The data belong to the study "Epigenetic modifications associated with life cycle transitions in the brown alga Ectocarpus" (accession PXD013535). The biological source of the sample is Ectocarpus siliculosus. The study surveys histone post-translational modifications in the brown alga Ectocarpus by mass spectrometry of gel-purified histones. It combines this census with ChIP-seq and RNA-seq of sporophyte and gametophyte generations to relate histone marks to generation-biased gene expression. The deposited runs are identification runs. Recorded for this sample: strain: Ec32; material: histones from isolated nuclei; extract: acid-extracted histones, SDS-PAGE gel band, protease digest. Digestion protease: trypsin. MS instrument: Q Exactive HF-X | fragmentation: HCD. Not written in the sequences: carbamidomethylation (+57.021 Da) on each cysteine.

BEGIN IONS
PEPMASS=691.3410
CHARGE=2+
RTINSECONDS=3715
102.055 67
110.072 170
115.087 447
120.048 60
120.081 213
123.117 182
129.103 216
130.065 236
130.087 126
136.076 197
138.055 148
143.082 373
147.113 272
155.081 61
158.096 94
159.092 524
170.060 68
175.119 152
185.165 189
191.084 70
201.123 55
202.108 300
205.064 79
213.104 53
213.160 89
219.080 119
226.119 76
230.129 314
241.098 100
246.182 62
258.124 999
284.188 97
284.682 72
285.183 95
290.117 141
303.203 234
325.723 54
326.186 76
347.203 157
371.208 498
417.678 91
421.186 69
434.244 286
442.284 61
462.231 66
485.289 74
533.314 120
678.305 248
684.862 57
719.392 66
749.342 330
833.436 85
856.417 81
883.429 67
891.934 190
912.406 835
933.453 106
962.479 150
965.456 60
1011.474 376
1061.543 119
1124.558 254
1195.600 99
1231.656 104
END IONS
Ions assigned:
mz,ion
175.12,y1
347.20,y3
462.23,y4
678.31,y6
749.34,y7
912.41,y8
1011.47,y9
1124.56,y10
1195.60,y11
258.12,b2
371.21,b3
230.13,a2
185.17,internal LV-CO
213.16,internal LV
102.06,immonium E
136.08,immonium Y
159.09,immonium W
Candidate: WALVYASEDATR (99%)
Modified residues: none; Chemical formula: C62H92N16O20; Calculated monoisotopic mass: 1380.6674 Da; Error: +0.0 ppm; Explained intensity: 47%; Cleavages seen: 9 of 11; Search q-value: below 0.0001; Protein match: Plastid lipid-associated protein/fibrillin conserved domain-containing protein (Esi_0035_0130, D7FYX5); Protein positions: 162-173; Organism: Ectocarpus siliculosus; Precursor neutral mass: 1380.667 Da; Residues whose order the peaks leave open: S7-E8, A10-T11
Further peaks fit a co-eluting peptide: AAM[Oxidation]ANNDHGLVENWVMGVK (3+, m/z 691.33): b2 143.08, y1 147.11, y2 246.18, b3 290.12, y3 303.20, y4 434.24, y5 533.31, y6 719.39, y7 833.44, y8 962.48, y9 1061.54, y11 1231.66